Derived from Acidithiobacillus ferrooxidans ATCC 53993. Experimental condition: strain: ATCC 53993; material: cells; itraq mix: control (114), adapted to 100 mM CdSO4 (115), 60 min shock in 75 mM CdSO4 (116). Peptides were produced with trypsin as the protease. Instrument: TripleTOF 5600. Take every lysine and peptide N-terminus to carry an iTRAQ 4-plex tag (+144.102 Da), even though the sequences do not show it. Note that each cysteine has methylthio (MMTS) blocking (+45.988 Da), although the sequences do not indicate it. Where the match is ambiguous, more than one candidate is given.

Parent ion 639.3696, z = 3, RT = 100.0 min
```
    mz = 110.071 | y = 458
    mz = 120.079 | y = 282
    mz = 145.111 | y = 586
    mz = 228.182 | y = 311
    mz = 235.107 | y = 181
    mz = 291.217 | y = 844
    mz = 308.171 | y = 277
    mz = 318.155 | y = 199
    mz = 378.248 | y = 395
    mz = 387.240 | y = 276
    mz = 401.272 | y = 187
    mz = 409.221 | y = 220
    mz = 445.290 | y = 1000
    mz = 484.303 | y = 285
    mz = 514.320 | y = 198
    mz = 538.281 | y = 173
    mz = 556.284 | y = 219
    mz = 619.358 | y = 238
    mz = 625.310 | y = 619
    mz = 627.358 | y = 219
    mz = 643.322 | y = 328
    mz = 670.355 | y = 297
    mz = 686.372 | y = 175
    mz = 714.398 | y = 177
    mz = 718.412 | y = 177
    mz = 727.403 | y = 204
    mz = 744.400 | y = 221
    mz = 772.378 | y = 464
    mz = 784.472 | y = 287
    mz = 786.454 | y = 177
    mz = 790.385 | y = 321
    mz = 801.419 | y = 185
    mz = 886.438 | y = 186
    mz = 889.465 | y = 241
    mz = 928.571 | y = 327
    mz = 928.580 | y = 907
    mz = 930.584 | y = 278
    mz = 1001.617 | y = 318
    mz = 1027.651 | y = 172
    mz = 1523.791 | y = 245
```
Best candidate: YTFSFVVPNKPGK [0.99]
PTMs: only the fixed ones | Mass error: -3.3 ppm | Backbone bonds with an ion: 9 of 12 | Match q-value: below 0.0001 | Observed mass: 1915.087 Da
Explained peaks: [(445.290, "y3"), (928.580, "y6"), (291.217, "y1"), (625.310, "b4-H2O"), (145.111, "tag ion"), (772.378, "b5-H2O"), (643.322, "b4"), (790.385, "b5"), (484.303, "int(PNK)"), (120.079, "Imm-F"), (308.171, "b1"), (889.465, "b6"), (409.221, "b2"), (556.284, "b3"), (727.403, "b10-H2O^2+"), (514.320, "y7^2+"), (235.107, "int(FS)"), (538.281, "b3-H2O"), (1027.651, "y7")]